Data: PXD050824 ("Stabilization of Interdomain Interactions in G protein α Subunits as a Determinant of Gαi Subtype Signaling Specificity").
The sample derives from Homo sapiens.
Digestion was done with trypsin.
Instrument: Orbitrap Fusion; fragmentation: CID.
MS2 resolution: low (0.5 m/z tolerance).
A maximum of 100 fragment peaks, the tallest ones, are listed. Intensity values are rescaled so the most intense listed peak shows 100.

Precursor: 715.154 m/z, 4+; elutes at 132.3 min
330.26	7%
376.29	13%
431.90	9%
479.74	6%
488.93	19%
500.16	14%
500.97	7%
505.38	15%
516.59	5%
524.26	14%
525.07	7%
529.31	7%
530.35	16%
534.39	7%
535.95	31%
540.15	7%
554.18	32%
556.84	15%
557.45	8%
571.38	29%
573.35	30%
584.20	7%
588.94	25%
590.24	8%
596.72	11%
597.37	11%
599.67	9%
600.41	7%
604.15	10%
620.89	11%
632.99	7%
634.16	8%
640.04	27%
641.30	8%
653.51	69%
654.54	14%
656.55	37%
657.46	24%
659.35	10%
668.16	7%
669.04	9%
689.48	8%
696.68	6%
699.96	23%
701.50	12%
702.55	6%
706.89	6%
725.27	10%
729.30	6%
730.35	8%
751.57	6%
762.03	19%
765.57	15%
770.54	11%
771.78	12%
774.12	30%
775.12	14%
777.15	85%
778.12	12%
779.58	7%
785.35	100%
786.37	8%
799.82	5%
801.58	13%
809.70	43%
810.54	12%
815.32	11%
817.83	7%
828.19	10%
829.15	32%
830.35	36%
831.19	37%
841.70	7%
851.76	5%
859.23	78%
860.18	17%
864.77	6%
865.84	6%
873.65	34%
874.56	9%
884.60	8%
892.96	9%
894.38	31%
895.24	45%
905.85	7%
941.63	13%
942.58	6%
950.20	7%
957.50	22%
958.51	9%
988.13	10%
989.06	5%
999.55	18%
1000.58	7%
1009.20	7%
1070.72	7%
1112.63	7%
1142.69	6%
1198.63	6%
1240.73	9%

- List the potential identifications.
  {"[TMT6plex]-DLAQINDLQAQLEEANK[TMT6plex]EK[TMT6plex]": 0.99}

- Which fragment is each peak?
  y1: 376.29
y2: 505.38
y3++: 431.90
y4++: 488.93
y6++: 588.94
y7++: 653.51
y9++: 774.12
y10++: 809.70
y11++: 873.65
b3: 529.31
b5: 770.54
b6: 884.60
b7: 999.55
b8: 1112.63
b9: 1240.73
b9++: 620.89
b10++: 656.55
b12++: 777.15
b15++: 941.63
b7 13C: 1000.58

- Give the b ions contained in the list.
  b3, b5, b6, b7, b8, b9, b10, b12 and b15.

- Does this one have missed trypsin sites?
  The sequence shows 1: after K17.